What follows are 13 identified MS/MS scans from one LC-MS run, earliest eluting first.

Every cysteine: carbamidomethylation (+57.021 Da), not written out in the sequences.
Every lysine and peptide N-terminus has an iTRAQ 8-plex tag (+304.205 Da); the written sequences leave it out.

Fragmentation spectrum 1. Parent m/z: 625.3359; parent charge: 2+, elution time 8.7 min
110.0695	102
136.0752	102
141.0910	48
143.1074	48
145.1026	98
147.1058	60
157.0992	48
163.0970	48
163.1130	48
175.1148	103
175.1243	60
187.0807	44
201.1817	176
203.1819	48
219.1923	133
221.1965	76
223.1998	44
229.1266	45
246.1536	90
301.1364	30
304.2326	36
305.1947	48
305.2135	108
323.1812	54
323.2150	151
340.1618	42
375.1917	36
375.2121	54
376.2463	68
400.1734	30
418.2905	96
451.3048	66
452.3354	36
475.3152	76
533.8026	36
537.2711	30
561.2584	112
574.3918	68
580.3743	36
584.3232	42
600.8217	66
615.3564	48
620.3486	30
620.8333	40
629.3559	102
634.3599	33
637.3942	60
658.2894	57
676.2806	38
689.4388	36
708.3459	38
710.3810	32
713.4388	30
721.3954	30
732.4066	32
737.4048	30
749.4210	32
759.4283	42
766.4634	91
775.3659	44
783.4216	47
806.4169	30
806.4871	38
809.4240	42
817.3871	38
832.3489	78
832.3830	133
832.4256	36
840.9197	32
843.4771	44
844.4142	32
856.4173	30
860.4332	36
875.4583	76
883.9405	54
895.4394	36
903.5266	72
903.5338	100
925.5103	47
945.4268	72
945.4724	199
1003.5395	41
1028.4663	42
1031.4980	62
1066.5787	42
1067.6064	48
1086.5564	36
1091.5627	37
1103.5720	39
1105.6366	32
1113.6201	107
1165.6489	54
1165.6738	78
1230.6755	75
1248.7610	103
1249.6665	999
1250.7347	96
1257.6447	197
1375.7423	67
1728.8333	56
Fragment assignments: 175.1148 [y1 +R], 246.1536 [y2 +A], 375.1917 [y3 +E], 561.2584 [y5 +AD], 676.2806 [y6 +D], 775.3659 [y7 +V], 832.3830 [y8 +G], 418.2905 [b1 +I], 475.3152 [b2 +G], 574.3918 [b3 +V], 875.4583 [b6 +DAD], 229.1266 [y2-NH3], 658.2894 [y6-H2O], 1249.6665 [precursor]
Call: IGVDADEAR
Assignment confidence: 90%
Close rivals: none
Intensity explained: 28%
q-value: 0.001

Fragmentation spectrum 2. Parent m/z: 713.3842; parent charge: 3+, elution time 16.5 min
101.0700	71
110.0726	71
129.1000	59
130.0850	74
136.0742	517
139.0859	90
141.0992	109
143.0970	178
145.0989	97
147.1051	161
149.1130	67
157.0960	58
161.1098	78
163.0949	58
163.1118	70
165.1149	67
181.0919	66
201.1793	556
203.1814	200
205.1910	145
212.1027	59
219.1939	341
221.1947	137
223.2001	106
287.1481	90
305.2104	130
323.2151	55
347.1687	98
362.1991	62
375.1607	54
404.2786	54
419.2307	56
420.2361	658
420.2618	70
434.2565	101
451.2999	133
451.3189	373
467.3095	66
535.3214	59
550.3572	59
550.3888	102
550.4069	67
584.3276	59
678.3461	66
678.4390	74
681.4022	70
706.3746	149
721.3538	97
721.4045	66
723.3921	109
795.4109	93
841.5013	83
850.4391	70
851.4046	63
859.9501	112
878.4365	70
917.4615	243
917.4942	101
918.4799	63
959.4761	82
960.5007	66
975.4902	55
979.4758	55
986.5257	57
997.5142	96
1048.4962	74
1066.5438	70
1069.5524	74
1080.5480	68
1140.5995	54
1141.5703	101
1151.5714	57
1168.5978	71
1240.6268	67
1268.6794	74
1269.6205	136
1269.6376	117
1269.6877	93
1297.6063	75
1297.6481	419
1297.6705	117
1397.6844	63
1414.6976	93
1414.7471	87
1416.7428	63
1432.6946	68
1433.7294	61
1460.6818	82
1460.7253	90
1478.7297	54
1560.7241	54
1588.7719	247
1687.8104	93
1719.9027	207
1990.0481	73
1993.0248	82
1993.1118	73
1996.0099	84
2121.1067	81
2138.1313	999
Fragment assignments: 451.3189 [y1 +K], 550.3888 [y2 +V], 678.4390 [y3 +Q], 841.5013 [y4 +Y], 859.9501 [y12 2+], 420.2361 [b1 +D], 723.3921 [b3 +FR], 362.1991 [b3 2+], 1168.5978 [b8], 1297.6481 [b9 +E], 1460.7253 [b10 +Y], 1588.7719 [b11 +Q], 1687.8104 [b12 +V], 706.3746 [b3-NH3], 917.4942 [b6-NH3], 1080.5480 [b7-NH3], 1151.5714 [b8-NH3], 1140.5995 [a8], 1269.6376 [a9], 2138.1313 [precursor], 212.1027 [int PGG], 375.1607 [int PGGY], 101.0700 [immonium Q], 136.0742 [immonium Y], 305.2104 [cleaved tag]
Call: DFRPGGYAEYQVK
Assignment confidence: 99%
Close rivals: none
Intensity explained: 40%
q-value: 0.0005

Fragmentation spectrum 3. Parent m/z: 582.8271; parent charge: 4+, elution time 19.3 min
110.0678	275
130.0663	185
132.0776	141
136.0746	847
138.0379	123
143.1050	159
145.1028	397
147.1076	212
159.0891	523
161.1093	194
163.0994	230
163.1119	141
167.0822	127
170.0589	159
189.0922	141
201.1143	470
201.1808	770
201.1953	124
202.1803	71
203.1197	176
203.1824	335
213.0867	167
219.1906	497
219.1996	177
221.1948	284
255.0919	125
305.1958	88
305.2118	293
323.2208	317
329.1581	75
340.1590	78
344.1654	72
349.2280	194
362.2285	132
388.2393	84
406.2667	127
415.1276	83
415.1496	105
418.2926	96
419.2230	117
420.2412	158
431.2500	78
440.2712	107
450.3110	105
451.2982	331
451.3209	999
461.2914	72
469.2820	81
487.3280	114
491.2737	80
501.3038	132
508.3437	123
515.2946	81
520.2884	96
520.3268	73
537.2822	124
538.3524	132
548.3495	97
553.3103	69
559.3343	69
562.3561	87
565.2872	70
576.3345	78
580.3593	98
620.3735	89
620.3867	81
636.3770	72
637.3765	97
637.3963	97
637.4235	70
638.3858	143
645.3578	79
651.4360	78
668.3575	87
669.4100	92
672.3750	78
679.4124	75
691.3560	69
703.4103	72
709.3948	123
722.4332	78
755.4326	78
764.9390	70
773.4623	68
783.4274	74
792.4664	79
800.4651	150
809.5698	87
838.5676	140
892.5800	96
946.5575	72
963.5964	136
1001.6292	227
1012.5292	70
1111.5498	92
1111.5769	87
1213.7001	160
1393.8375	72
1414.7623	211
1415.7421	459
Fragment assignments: 451.3209 [y1 +K], 637.3963 [y2 +W], 800.4651 [y3 +Y], 406.2667 [b1 +T], 838.5676 [b2 +K], 1001.6292 [b3 +Y], 1213.7001 [b5 +PD], 1415.7421 [b7 +SD], 764.9390 [b8 2+ +I], 620.3735 [y2-NH3], 783.4274 [y3-NH3], 415.1496 [int PDSD], 136.0746 [immonium Y], 159.0891 [immonium W], 305.2118 [cleaved tag]
Call: TKYPDSDIYWK
Assignment confidence: 99%
Close rivals: none
Intensity explained: 27%
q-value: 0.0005

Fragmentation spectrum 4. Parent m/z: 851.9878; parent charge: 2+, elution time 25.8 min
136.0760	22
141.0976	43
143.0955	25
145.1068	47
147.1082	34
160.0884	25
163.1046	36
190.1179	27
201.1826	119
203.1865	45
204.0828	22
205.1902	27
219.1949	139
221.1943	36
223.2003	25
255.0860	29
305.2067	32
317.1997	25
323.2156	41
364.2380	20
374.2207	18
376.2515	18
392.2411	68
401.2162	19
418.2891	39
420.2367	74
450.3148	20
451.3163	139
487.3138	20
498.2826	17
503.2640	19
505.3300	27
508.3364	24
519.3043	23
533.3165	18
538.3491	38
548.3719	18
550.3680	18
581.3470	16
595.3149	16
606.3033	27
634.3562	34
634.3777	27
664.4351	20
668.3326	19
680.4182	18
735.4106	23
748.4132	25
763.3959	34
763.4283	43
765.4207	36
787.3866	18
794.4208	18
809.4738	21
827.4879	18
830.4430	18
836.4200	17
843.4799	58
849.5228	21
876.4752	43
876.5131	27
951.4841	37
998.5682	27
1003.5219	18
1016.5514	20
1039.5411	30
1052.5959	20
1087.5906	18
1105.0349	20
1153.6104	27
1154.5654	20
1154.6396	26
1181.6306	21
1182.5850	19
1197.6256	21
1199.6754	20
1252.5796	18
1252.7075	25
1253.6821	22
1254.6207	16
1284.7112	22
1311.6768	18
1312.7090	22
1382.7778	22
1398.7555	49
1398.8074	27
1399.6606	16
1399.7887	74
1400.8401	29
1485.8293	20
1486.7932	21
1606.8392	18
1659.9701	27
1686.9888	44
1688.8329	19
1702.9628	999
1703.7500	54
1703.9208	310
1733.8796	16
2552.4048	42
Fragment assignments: 451.3163 [y1 +K], 664.4351 [y3 +NV], 827.4879 [y4 +Y], 392.2411 [b1 +S], 505.3300 [b2 +L], 634.3777 [b3 +E], 763.4283 [b4 +E], 876.5131 [b5 +L], 1039.5411 [b6 +Y], 1153.6104 [b7 +N], 1052.5959 [y6-NH3], 1181.6306 [y7-NH3], 487.3138 [b2-H2O], 843.4799 [precursor-NH3 2+], 136.0760 [immonium Y]
Call: SLEELYNVK
Assignment confidence: 90%
Close rivals: none
Intensity explained: 13%
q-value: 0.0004
Species: Arachis hypogaea

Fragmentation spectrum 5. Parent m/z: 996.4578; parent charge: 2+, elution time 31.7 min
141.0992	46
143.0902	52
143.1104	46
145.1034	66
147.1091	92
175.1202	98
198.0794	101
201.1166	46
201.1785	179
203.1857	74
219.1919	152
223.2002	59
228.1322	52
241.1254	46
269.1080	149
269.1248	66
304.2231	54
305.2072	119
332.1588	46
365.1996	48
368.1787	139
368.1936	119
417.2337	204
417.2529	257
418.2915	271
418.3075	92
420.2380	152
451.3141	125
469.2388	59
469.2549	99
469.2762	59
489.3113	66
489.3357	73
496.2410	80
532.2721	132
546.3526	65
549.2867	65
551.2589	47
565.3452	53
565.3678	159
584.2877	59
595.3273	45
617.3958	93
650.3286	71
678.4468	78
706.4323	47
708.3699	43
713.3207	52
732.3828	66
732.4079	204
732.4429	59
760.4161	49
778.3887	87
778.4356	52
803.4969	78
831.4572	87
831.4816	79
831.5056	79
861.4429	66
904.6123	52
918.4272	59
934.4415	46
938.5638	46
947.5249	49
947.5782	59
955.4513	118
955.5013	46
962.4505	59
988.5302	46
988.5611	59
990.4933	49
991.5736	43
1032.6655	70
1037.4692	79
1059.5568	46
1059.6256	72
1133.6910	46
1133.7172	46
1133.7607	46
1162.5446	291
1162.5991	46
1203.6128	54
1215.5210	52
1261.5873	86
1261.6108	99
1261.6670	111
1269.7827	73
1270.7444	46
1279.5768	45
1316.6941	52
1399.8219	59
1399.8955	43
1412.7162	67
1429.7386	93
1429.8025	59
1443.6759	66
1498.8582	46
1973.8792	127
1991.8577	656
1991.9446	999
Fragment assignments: 175.1202 [y1 +R], 469.2549 [y3 +FF], 584.2877 [y4 +D], 713.3207 [y5 +E], 955.4513 [y7 +IE], 420.2380 [b1 +D], 549.2867 [b2 +E], 650.3286 [b3 +T], 778.3887 [b4 +Q], 1037.4692 [b7 +GSD], 1279.5768 [b9 +IE], 1261.5873 [b9-H2O]
Call: DETQGSDIEEDFFR
Assignment confidence: 90%
Close rivals: none
Intensity explained: 11%
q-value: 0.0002
Species: Arachis hypogaea

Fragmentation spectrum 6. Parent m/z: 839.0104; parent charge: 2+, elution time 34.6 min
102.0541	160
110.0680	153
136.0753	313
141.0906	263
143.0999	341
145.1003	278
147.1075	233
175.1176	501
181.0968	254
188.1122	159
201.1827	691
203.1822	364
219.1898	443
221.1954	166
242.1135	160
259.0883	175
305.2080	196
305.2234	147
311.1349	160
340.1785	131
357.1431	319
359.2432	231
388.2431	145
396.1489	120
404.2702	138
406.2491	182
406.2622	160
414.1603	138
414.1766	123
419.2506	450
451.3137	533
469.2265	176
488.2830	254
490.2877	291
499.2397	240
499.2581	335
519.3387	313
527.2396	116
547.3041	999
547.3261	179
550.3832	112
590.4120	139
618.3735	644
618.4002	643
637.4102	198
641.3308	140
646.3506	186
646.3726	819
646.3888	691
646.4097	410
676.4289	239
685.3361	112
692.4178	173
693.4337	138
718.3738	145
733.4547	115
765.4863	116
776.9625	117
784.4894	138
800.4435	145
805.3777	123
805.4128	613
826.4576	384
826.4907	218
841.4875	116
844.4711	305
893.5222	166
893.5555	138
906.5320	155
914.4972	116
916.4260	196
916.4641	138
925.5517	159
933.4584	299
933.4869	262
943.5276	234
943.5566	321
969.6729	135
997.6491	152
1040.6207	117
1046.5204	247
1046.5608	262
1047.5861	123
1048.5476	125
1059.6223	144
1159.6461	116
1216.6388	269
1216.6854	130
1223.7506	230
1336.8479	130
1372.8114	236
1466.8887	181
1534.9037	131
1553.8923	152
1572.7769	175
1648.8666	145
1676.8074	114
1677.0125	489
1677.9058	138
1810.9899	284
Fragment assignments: 451.3137 [y1 +K], 550.3832 [y2 +V], 637.4102 [y3 +S], 784.4894 [y4 +F], 1059.6223 [y6 +FQ], 406.2622 [b1 +T], 519.3387 [b2 +L], 765.4863 [b4 +VF], 893.5555 [b5 +Q], 1040.6207 [b6 +F], 590.4120 [a3]
Call: TLVFQFSVK
Assignment confidence: 85%
Close rivals: another sequence or form 15%
Intensity explained: 9%
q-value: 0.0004
Further peaks fit a co-eluting peptide: NAGVPTVPGSDGLLQSTEEAIR, charge 3, m/z 839.11; its peaks: 175.1176 [y1], 359.2432 [y3], 488.2830 [y4], 646.3888 [b4], 718.3738 [y6], 805.4128 [y7], 943.5566 [b7]

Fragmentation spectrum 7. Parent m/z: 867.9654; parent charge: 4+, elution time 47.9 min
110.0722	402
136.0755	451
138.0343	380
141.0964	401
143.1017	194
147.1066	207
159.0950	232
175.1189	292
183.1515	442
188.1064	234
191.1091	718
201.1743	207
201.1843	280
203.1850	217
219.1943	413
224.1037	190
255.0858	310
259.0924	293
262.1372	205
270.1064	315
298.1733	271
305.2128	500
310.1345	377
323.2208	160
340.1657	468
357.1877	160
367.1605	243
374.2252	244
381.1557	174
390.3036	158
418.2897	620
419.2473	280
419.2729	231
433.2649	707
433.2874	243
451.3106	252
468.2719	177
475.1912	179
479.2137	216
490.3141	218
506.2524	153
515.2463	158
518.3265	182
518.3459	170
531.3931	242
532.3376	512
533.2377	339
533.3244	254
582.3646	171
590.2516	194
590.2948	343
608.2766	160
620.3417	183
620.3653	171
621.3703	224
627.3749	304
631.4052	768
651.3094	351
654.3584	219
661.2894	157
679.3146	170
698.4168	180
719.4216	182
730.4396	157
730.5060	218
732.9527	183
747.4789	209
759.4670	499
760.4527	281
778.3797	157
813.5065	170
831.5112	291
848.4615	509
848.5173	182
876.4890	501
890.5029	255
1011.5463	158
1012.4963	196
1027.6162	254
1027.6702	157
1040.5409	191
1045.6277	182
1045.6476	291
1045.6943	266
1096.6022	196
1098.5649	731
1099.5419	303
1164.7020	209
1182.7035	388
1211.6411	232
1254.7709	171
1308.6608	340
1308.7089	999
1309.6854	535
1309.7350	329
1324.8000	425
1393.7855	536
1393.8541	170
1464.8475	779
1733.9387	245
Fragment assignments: 175.1189 [y1 +R], 620.3417 [y5], 719.4216 [y6 +V], 848.4615 [y7 +E], 1098.5649 [y9 +SY], 1211.6411 [y10 +L], 1308.7089 [y11 +P], 419.2473 [b1 +N], 518.3265 [b2 +V], 631.4052 [b3 +I], 831.5112 [b5 +VT], 1045.6476 [b7 +LT], 1182.7035 [b8 +H], 627.3749 [b9 2+ +A], 1324.8000 [b10 +A], 357.1877 [y3-NH3], 1099.5419 [y22-H2O 2+], 813.5065 [b5-H2O], 1164.7020 [b8-H2O], 1393.7855 [b11-H2O], 1464.8475 [b12-H2O], 270.1064 [int PDG], 298.1733 [int PLS], 367.1605 [int PPDG], 479.2137 [int SYEV], 110.0722 [immonium H], 136.0755 [immonium Y], 305.2128 [cleaved tag]
Call: NVIVTLTHAASAPPDGPSGAPLSYEVFVAQR
Assignment confidence: 99%
Close rivals: none
Intensity explained: 35%
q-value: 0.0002

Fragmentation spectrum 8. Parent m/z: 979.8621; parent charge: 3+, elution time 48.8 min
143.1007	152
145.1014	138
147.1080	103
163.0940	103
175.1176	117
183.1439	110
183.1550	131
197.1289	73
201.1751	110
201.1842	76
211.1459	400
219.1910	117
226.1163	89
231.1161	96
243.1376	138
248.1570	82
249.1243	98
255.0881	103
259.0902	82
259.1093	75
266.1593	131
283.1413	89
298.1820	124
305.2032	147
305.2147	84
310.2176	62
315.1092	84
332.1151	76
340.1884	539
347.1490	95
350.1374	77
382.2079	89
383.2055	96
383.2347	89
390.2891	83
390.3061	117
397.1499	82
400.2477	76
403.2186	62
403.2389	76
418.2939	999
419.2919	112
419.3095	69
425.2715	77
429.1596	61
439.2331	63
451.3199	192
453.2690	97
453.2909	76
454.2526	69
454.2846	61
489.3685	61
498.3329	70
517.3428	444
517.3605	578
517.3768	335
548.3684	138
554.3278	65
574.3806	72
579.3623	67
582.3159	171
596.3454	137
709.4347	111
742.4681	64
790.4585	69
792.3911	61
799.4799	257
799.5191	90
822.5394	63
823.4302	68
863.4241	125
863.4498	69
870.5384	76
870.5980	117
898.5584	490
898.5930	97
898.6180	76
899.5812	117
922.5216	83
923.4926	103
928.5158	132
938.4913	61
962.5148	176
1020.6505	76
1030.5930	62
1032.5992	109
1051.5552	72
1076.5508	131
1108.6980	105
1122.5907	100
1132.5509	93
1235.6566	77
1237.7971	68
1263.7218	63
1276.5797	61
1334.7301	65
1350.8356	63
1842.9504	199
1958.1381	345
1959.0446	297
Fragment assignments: 451.3199 [y1 +K], 823.4302 [y4 +DEQ], 938.4913 [y5 +D], 1051.5552 [y6 +I], 1122.5907 [y7 +A], 1235.6566 [y8 +L], 1334.7301 [y9 +V], 418.2939 [b1 +L], 792.3911 [b5], 863.4498 [b6 +A], 962.5148 [b7 +V], 1076.5508 [b8 +N], 403.2186 [y4-H2O 2+], 922.5216 [y14-H2O 2+], 1959.0446 [y15-NH3], 390.3061 [a1]
Call: LDDGSAVNMSVPIVLAIDDEQK
Assignment confidence: 99%
Close rivals: none
Intensity explained: 20%
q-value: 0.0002

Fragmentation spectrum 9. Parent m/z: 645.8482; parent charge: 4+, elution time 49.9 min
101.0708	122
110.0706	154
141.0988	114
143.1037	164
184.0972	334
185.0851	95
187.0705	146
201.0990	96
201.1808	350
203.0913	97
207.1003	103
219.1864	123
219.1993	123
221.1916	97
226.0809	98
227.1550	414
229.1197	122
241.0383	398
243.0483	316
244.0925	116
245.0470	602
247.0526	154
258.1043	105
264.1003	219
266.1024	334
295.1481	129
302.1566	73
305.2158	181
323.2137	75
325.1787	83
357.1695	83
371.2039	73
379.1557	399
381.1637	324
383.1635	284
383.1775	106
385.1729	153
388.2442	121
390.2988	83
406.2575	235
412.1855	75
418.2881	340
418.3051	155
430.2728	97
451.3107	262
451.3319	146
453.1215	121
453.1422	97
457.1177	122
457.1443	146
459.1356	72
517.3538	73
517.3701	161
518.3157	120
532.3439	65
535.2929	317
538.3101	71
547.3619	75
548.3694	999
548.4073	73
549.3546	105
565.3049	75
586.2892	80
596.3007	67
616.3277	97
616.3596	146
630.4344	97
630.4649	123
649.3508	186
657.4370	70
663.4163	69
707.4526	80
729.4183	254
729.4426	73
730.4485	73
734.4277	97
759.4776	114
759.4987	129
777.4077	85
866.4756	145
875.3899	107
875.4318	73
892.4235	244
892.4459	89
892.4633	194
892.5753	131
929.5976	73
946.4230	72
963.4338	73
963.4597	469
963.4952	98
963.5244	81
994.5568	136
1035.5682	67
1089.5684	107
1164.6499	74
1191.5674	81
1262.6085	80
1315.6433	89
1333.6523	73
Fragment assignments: 451.3107 [y1 +K], 548.3694 [y2 +P], 734.4277 [y4 +AD], 1035.5682 [y7 +GML], 406.2575 [b1 +T], 535.2929 [b2 +E], 649.3508 [b3 +N], 777.4077 [b4 +Q], 892.4235 [b5 +D], 963.4597 [b6 +A], 1191.5674 [b8 +ID], 1262.6085 [b9 +A], 1333.6523 [b10 +A], 875.3899 [b5-NH3], 946.4230 [b6-NH3], 1315.6433 [b10-H2O], 258.1043 [int DAA], 101.0708 [immonium Q]
Call: TENQDAIDAAIVGMLADPK
Assignment confidence: 99%
Close rivals: none
Intensity explained: 24%
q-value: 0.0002

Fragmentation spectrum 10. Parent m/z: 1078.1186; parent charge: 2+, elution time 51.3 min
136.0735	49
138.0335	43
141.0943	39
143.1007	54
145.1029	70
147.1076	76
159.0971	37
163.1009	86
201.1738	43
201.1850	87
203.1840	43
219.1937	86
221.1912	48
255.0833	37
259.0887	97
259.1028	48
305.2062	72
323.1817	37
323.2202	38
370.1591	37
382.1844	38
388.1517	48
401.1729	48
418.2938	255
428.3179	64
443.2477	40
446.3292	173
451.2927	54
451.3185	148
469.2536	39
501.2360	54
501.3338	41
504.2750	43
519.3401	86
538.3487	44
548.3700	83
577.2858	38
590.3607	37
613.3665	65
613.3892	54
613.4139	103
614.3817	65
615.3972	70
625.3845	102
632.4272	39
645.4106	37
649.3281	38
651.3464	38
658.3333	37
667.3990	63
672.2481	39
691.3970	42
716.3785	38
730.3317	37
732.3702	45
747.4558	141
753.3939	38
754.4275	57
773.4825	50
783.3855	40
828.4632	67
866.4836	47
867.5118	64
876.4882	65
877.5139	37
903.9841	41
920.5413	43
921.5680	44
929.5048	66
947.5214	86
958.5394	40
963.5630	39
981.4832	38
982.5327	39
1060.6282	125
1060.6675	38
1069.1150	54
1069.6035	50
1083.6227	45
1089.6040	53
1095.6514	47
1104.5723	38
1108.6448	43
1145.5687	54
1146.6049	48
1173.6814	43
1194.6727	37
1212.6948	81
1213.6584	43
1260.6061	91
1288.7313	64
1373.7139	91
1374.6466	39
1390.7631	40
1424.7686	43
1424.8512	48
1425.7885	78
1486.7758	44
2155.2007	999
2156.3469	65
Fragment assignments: 451.3185 [y1 +K], 538.3487 [y2 +S], 625.3845 [y3 +S], 754.4275 [y4 +E], 867.5118 [y5 +L], 982.5327 [y6 +D], 418.2938 [b1 +L], 519.3401 [b2 +T], 632.4272 [b3 +L], 747.4558 [b4 +D], 876.4882 [b5 +E], 947.5214 [b6 +A], 1060.6282 [b7 +L], 1173.6814 [b8 +L], 1288.7313 [b9 +D], 1390.7631 [y10-H2O], 753.3939 [y11-H2O 2+], 501.3338 [b2-H2O], 1069.1150 [precursor-H2O 2+], 1069.6035 [precursor-NH3 2+]
Call: LTLDEALLDLESSK
Assignment confidence: 99%
Close rivals: none
Intensity explained: 23%
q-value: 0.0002
Species: Arachis hypogaea

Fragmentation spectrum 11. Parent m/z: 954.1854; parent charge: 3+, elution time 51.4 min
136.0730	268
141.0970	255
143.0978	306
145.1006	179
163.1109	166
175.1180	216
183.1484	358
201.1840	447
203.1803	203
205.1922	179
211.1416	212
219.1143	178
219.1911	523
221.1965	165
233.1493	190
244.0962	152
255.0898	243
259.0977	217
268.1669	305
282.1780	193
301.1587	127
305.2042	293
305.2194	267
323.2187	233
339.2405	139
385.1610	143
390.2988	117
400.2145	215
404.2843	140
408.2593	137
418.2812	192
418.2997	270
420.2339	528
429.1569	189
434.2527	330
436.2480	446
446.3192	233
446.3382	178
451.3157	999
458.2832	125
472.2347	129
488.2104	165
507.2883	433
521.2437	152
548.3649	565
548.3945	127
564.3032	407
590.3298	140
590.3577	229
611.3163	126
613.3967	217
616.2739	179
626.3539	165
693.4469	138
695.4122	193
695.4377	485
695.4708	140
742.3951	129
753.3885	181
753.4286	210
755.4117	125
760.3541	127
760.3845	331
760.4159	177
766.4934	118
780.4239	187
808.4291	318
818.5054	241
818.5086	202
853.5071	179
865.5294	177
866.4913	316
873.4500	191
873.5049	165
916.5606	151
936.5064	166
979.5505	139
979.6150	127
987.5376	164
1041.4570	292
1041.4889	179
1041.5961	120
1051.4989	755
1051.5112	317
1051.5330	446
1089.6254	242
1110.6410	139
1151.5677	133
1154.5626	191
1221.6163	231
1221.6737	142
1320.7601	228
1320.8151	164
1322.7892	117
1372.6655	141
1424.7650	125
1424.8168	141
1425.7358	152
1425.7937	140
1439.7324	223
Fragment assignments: 451.3157 [y1 +K], 695.4377 [y3 +PF], 853.5071 [y5 +SA], 1110.6410 [y8 +GVT], 1320.7601 [y10 +PI], 436.2480 [b1 +M], 507.2883 [b2 +A], 564.3032 [b3 +G], 808.4291 [b5 +PF], 1051.5112 [b7 +QD], 1221.6163 [b9 +VA], 1439.7324 [b11 +FA], 408.2593 [a1], 268.1669 [int PIG], 488.2104 [int PFQD]
Call: MAGPFQDVAFATPIGVTSAPFK
Assignment confidence: 98%
Close rivals: none
Intensity explained: 22%
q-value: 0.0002
Species: Arachis hypogaea

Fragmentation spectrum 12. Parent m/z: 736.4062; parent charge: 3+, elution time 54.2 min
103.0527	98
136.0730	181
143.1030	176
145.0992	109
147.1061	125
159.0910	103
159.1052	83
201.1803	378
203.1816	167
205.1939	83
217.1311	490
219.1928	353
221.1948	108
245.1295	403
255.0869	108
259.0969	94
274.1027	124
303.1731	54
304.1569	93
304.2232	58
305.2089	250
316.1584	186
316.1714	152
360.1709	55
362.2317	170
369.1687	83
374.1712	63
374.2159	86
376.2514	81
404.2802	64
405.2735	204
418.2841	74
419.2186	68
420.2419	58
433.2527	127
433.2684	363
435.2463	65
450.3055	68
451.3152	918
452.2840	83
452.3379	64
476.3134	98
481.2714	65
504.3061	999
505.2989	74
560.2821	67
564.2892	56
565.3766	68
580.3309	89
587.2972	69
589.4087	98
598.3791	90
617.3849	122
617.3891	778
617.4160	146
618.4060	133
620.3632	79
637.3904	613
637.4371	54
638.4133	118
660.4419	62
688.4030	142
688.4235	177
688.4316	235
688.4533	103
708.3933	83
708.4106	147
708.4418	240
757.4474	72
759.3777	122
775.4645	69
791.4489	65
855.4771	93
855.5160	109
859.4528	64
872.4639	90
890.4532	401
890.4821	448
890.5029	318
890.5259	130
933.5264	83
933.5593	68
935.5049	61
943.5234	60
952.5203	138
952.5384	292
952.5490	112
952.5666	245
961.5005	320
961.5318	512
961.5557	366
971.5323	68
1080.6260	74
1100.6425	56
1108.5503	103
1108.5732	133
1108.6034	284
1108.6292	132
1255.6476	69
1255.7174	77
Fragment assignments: 451.3152 [y1 +K], 637.3904 [y2 +W], 708.4418 [y3 +A], 855.5160 [y4 +F], 952.5490 [y5 +P], 362.2317 [b1 +G], 433.2684 [b2 +A], 504.3061 [b3 +A], 617.3891 [b4 +L], 688.4316 [b5 +A], 775.4645 [b6 +S], 890.4821 [b7 +D], 961.5318 [b8 +A], 1108.6034 [b9 +F], 1255.6476 [b10 +F], 620.3632 [y2-NH3], 757.4474 [b6-H2O], 872.4639 [b7-H2O], 943.5234 [b8-H2O], 405.2735 [a2], 476.3134 [a3], 933.5264 [a8], 274.1027 [int ASD], 159.0910 [immonium W], 305.2089 [cleaved tag]
Call: GAALASDAFFPFAWK
Assignment confidence: 99%
Close rivals: none
Intensity explained: 42%
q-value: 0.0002

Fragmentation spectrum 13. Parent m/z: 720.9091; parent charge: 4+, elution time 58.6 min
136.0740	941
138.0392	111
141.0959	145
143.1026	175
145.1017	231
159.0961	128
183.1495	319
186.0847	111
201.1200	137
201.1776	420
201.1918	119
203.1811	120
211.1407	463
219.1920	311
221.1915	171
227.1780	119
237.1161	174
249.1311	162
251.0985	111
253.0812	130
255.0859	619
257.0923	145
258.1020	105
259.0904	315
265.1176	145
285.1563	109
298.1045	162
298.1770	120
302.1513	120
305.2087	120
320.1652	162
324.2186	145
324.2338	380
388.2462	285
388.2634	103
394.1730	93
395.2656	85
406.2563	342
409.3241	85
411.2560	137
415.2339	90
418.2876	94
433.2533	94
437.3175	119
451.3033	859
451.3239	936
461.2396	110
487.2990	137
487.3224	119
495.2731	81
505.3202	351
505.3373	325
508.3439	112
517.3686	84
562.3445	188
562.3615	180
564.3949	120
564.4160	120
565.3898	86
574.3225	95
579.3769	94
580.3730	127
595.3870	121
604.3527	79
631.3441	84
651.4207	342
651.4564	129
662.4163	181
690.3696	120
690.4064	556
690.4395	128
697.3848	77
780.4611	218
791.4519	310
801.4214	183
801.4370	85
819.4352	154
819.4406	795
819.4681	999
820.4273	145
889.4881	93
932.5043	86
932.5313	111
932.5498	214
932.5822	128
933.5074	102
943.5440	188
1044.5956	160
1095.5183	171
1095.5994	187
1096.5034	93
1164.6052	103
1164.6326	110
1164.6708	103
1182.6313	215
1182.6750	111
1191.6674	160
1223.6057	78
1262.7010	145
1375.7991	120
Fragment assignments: 451.3239 [y1 +K], 564.3949 [y2 +L], 943.5440 [y5 +YES], 1044.5956 [y6 +T], 1191.6674 [y7 +F], 1262.7010 [y8 +A], 1375.7991 [y9 +L], 406.2563 [b1 +T], 505.3202 [b2 +V], 562.3445 [b3 +G], 690.4064 [b4 +Q], 819.4406 [b5 +E], 932.5313 [b6 +I], 1095.5994 [b7 +Y], 1182.6313 [b8 +S], 487.3224 [b2-H2O], 801.4370 [b5-H2O], 1164.6326 [b8-H2O], 662.4163 [a4], 791.4519 [a5], 285.1563 [int VGQ], 298.1770 [int SPL], 461.2396 [int IYSP], 136.0740 [immonium Y]
Call: TVGQEIYSPLLLAFTYESLK
Assignment confidence: 99%
Close rivals: none
Intensity explained: 33%
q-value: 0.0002
Species: Arachis hypogaea

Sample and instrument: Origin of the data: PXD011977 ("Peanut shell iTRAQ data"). Sample species: Arachis hypogaea. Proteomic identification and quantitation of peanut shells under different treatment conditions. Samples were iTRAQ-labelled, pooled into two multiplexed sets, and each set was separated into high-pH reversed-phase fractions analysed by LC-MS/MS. Sample conditions: run type: fraction series; material: shell; extract: high-pH reversed-phase peptide fraction; itraq channels: mixed treatment conditions. Proteolytic enzyme: trypsin. MS used: TripleTOF 5600.